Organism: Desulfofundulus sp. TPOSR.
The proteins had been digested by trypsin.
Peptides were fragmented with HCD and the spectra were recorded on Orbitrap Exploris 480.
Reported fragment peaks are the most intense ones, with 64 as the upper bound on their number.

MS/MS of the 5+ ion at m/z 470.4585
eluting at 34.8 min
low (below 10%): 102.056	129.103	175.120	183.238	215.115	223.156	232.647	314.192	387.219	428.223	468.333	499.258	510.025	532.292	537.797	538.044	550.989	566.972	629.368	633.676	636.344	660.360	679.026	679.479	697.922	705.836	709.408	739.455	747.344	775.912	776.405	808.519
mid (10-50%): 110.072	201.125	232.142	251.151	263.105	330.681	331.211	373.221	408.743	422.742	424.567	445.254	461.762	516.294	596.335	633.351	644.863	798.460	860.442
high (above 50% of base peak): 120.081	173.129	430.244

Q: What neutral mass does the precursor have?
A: The expression (m/z − 1.00728) × 5 evaluates to 2347.256 Da.

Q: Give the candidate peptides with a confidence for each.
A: SLLHSLFFDPKRYDLANVGR (prob. 0.99)

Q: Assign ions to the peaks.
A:
175.120 → y1
232.142 → y2
331.211 → y3
445.254 → y4
516.294 → y5
629.368 → y6
532.292 → y9++
596.335 → y10++
644.863 → y11++
430.244 → y11+++
775.912 → y13++
679.026 → y17+++
201.125 → b2
798.460 → b7
860.442 → b14++
215.115 → y2-NH3
428.223 → y4-NH3
636.344 → y11-NH3++
173.129 → a2
223.156 → int(LH-CO)
251.151 → int(LH)
263.105 → int(FD)
110.072 → imm. H
120.081 → imm. F

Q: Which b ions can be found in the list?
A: b2, b7 and b14.

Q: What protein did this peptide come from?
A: DNA-directed RNA polymerase subunit beta (rpoB, A0A1M6LZP6, Desulfofundulus thermosubterraneus), residues 250 to 269.